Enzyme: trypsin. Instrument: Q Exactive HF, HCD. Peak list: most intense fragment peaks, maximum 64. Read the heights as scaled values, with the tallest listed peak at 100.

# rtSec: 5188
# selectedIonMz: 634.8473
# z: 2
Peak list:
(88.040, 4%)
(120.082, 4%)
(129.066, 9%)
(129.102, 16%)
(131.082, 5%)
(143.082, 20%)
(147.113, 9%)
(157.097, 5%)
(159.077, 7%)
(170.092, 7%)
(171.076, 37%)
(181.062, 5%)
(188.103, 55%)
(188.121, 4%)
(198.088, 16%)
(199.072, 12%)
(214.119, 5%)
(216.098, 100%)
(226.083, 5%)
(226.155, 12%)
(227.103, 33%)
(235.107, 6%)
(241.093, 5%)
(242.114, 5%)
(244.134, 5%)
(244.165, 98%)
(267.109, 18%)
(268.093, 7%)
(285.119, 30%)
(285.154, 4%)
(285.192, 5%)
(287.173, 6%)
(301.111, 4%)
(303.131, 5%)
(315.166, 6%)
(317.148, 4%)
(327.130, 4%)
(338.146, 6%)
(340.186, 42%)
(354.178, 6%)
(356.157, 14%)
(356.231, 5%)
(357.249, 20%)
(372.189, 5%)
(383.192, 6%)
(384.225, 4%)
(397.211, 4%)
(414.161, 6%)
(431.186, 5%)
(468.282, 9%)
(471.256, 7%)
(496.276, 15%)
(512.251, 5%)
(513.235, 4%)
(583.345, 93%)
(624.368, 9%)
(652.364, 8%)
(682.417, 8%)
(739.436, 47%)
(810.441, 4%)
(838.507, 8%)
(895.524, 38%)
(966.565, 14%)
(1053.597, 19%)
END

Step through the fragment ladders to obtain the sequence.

The precursor, m/z 634.8473 with charge state 2+, has neutral mass 1267.680 Da.

The y ions, taken from the C-terminus, build up from water plus a proton (19.018):
y1 147.113: +128.095 = K
y2 244.165: +97.052 = P
y3 357.249: +113.084 = L/I
y5 583.345: +226.096 = perhaps E + P (order unknown)
y6 682.417: +99.072 = V
y7 739.436: +57.019 = G
y8 838.507: +99.071 = V
y9 895.524: +57.017 = G
y10 966.565: +71.041 = A
y11 1053.597: +87.032 = S
Step from the final y ion to the whole peptide (MH+): 215.09 = perhaps N + T, or Q + S (order unknown)

b series, read from the N-terminus, starting from a proton (1.007):
b2 216.098: +215.091 = perhaps N + T, or Q + S (order unknown)
b3 303.131: +87.033 = S
b(n) 431.186: +128.055 = perhaps Q, or A + G (order unknown)

From these steps alone: [gap 215.091]SAGVGV[gap 226.096]LPK. Read L as L or I.

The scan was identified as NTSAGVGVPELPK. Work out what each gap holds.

215.091 = NT (calculated 215.091)
226.096 = PE (calculated 226.095)
Total: 1267.677 Da calculated, 1267.680 Da from the precursor.

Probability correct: 99%
Identified fragments: b2 (216.098), y2 (244.165), y5 (583.345), a2 (188.103), y7 (739.436), int. PEL (340.186), y9 (895.524), int. PE (227.103), b3-H2O (285.119), y3 (357.249), y11 (1053.597), y1-H2O (129.102), b2-H2O (198.088), b4-H2O (356.157), y10 (966.565), b2-NH3 (199.072), y2-H2O (226.155), int. AG (129.066), y1 (147.113), y4-H2O (468.282), y8 (838.507), y6 (682.417), int. SA (159.077), int. GVPE (383.192), b5-NH3 (414.161), int. SAGV (315.166), b5 (431.186), b3 (303.131), int. GVG (214.119), b6-H2O (512.251), int. SA-CO (131.082), int. GV (157.097), b6-NH3 (513.235), int. TSAG (317.148), int. AGVG (285.154)